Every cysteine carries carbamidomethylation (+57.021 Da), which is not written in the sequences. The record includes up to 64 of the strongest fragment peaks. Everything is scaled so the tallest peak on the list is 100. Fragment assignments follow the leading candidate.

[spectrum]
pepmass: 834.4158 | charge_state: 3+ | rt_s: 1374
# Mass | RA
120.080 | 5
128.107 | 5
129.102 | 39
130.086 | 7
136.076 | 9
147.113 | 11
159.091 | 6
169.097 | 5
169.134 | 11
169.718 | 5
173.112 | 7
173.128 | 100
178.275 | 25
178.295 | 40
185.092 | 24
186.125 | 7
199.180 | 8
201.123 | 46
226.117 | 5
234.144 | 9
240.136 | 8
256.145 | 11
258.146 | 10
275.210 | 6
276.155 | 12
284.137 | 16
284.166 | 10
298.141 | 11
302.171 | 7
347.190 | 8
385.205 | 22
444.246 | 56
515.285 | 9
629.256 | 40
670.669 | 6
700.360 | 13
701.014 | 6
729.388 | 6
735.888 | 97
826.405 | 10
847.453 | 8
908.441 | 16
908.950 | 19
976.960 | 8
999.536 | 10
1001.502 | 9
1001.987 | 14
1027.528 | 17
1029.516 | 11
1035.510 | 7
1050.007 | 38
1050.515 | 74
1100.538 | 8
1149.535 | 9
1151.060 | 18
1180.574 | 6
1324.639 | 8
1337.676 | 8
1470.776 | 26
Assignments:
m/z 147.11: y1
m/z 276.16: y2
m/z 347.19: y3
m/z 444.25: y4
m/z 515.29: y5
m/z 258.15: y5^2+
m/z 1470.78: y14
m/z 735.89: y14^2+
m/z 908.44: y17^2+
m/z 1001.50: y18^2+
m/z 1050.01: y19^2+
m/z 1100.54: y20^2+
m/z 1151.06: y21^2+
m/z 201.12: b2
m/z 302.17: b3
m/z 1029.52: b19^2+
m/z 129.10: y1-18
m/z 130.09: y1-17
m/z 284.17: b3-18
m/z 385.21: b4-18
m/z 173.13: a2
m/z 169.10: AP internal
m/z 240.14: AAP internal
m/z 256.15: PW-28 internal
m/z 284.14: PW internal
m/z 298.14: PAE internal
m/z 629.26: PWTED internal
m/z 120.08: immonium F
m/z 159.09: immonium W
m/z 908.95: y17^2+ isotope
m/z 1050.52: y19^2+ isotope
Call: TVTTPWTEDPRLFADQGAAPAEK 0.99
Molecular formula: C111H169N29O37
Error: +0.9 ppm
Precursor neutral mass: 2500.226 Da
Residues whose order the peaks leave open: T1-V2, T7-D9, P10-A18

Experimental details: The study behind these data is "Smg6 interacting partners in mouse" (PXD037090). Species of origin: Mus musculus. Experimental condition: material: chromatoid body from testis; genotype: control (Smg6 floxed, Ngn3-Cre negative); extract: DDX4 immunoprecipitation (chromatoid body isolation). The enzyme used for digestion was trypsin. Fragment spectra were generated by HCD and measured on LTQ Orbitrap Elite.